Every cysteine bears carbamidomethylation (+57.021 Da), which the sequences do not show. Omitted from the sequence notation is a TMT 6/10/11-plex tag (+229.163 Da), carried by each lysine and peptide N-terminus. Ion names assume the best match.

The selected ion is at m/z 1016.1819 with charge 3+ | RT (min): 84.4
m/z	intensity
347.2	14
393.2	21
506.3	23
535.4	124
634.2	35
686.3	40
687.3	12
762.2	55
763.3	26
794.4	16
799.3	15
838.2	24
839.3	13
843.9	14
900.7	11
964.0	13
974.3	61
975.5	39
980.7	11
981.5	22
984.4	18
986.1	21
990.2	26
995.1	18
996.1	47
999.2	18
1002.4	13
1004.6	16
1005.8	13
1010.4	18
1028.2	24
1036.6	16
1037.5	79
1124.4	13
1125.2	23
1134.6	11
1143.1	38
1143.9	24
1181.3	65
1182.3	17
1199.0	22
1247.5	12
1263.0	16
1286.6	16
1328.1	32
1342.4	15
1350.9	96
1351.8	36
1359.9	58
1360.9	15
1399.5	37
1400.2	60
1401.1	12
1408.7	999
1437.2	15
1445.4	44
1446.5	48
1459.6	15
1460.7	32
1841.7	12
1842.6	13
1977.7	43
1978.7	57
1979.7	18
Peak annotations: 686.3 -> y6 | 535.4 -> y9^2 +NRL | 1143.1 -> y20^2 | 1328.1 -> y23^2 +LQQ | 393.2 -> b1 +Y | 506.3 -> b2 +L | 634.2 -> b3 +Q | 762.2 -> b4 +Q | 974.3 -> b6 +PD | 1977.7 -> b15 | 1181.3 -> b18^2 +NRL | 1350.9 -> b21^2 +PLE | 687.3 -> y6 M+1 | 763.3 -> b4 M+1 | 1978.7 -> b15 M+1
Likeliest peptide: YLQQPDCLLVGTNMDNRLPLEN[Deamidated]GR 0.90
Modifications: deamidation on N22; Elemental formula: C127[13C]4H213N36[15N]O42S2; Calculated mass: 3045.5215 Da; Error: +0.8 ppm; Matched intensity: 26%; Bond coverage: 8 of 23; From protein: Glycerol-3-phosphate phosphatase (Pgp, Q8CHP8); Protein positions: 187-210; Neutral mass: 3045.524 Da

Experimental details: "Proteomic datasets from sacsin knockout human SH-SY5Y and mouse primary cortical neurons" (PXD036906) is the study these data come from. Biological source: Mus musculus. Cleavage enzyme: trypsin. For these spectra the fragmentation method was CID. Low-resolution MS/MS; allow 0.5 m/z on fragment masses.